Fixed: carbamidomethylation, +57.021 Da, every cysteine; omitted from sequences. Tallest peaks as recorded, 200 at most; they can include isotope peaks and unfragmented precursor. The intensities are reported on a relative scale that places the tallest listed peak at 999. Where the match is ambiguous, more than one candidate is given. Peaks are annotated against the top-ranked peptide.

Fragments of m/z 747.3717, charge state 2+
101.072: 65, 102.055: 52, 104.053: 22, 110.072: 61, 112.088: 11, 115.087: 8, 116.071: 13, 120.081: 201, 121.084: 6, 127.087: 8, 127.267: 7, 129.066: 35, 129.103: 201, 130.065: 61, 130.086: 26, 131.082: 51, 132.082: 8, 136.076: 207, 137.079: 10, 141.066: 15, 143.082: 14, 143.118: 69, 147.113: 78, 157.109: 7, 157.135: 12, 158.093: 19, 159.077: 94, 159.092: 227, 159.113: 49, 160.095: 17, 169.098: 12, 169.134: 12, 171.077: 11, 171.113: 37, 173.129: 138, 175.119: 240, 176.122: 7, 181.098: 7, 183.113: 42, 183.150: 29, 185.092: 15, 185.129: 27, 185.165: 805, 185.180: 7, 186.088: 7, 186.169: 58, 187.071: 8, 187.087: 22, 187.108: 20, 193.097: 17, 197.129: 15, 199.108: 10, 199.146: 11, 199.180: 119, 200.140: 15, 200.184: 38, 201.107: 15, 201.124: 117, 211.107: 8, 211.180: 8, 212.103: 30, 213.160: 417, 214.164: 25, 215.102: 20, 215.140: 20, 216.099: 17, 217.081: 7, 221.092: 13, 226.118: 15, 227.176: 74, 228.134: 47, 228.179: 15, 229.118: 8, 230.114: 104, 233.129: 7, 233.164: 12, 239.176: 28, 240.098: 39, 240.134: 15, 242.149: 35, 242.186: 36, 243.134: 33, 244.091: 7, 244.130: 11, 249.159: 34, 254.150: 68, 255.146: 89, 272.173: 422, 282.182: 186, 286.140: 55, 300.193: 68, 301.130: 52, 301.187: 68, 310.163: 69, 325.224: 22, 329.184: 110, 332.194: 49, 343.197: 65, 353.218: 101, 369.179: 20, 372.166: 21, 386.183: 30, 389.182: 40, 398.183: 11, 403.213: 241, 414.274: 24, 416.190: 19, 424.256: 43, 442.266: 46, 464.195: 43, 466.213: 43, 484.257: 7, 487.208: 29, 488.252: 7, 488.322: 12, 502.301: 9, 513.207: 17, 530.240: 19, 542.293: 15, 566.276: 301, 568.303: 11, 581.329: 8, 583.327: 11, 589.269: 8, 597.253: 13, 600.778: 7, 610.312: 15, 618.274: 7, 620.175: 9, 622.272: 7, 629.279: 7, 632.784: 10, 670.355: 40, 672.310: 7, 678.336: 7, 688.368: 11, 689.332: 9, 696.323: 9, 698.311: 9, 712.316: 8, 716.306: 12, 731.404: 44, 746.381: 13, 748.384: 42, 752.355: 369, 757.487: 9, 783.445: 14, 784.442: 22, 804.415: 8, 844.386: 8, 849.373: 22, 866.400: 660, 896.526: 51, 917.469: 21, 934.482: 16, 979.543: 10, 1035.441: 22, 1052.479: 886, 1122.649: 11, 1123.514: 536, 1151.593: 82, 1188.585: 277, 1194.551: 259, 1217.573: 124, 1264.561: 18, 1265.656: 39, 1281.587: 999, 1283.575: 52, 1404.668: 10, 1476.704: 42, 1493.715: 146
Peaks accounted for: y_10 1281.587, y_7 1052.479, a_2 185.165, y_6 866.400, y_8 1123.514, y_2 272.173, b_2 213.160, y_5 752.355, y_4 566.276, y_9 1194.551, y_3 403.213, y_1 175.119, imm(W) 159.092, imm(Y) 136.076, b_3-H2O 282.182, internal-LS-CO 173.129, internal-LS 201.124, internal-SAA 230.114, b_4-H2O 353.218, internal-SA 159.077, y_2-NH3 255.146, b_3 300.193, internal-LSAA 343.197, a_2 isotope 186.169, internal-WN 301.130, internal-SA-CO 131.082, b_5 442.266, internal-NWY 464.195, b_5-H2O 424.256, internal-LS-H2O 183.113, internal-SAA-H2O 212.103, y_3-NH3 386.183, internal-WNW 487.208, b_2 isotope 214.164, a_5 414.274, y_6-NH3 849.373, imm(M) 104.053, internal-AWN 372.166, y_1-NH3 158.093, y_10-NH3 1264.561, imm(W) isotope 160.095, internal-SA-H2O 141.066, internal-AA 143.082, imm(R-NH3) 112.088, imm(Y) isotope 137.079, y_10-NH3 2+ 632.784, y_11-NH3 2+ 689.332, internal-AA-CO 115.087, y_9-NH3 2+ 589.269, y_1 isotope 176.122, y_1-H2O 157.109
Rank 1: VLSAAWNWYMPR - firm, 99%
Molecular formula: C71H100N18O16S
Calculated mass: 1492.7285 Da
Precursor error: +0.2 ppm
Matched intensity: 68%
Bond coverage: 10 of 11
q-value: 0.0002
Measured neutral mass: 1492.729 Da
Residues the ladder does not order: V1-L2

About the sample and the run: The biological material was derived from Trypanosoma brucei. The study asks which proteins lie close to the flagellar tip protein CARP3, which is needed for social motility and tsetse fly salivary gland colonization in Trypanosoma brucei. Experimental condition: material: cells; time: bloodstream form. Peptides were produced with trypsin as the protease. Instrument for these spectra: Q Exactive. Charge deconvolution was applied to those fragments whose charge was readable.